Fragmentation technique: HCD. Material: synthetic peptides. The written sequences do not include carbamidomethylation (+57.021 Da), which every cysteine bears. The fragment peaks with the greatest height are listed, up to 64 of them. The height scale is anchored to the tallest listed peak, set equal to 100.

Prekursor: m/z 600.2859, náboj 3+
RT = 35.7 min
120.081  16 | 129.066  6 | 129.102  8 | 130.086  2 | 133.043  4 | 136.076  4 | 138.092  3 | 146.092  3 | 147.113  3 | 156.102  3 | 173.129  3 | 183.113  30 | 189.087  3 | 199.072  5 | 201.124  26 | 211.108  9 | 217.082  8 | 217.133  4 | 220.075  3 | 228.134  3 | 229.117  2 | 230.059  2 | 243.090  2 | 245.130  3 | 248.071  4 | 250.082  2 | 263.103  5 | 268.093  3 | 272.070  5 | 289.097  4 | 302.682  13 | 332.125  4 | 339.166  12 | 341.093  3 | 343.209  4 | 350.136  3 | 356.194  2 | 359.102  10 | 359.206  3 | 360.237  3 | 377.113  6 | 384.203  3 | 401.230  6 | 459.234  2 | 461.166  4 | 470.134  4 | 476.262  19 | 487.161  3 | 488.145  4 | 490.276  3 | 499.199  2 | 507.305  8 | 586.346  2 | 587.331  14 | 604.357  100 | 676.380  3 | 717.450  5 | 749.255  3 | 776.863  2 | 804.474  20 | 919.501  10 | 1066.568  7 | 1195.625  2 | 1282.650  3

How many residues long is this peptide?
15 residues.

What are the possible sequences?
EVQCSEFDSIPFRGK
Confidence in the match: 99%

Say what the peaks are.
604.357 y5 | 201.124 a2 | 804.474 y7 | 120.081 imm(F) | 587.331 y5-17 | 302.682 y5^2+ | 339.166 b3-18 | 919.501 y8 | 359.102 internal CSE-18 | 211.108 b2-18 | 507.305 y4 | 129.102 y1-18 | 217.082 internal SE | 1066.568 y9 | 401.230 internal PFR | 377.113 internal CSE | 717.450 y6 | 263.103 internal FD | 199.072 internal SE-18 | 133.043 imm(C(cam)) | 289.097 internal QC | 332.125 internal FDS-18 | 217.133 internal PF-28 | 248.071 internal CS | 343.209 y3-17 | 350.136 internal FDS | 360.237 y3 | 490.276 y4-17 | 220.075 internal CS-28 | 1282.650 y11 | 147.113 y1 | 189.087 internal SE-28 | 245.130 internal PF | 228.134 internal VQ | 230.059 internal CS-18 | 499.199 b4-18 | 1195.625 y10 | 229.117 b2 | 776.863 y13-18^2+ | 130.086 y1-17

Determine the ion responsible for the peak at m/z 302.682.
At m/z 302.682 the ion is y5^2+, which denotes the last 5 residues (PFRGK), charge 2+.

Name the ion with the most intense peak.
You are looking at y5 at m/z 604.357, which corresponds to the last 5 residues (PFRGK), charge 1+.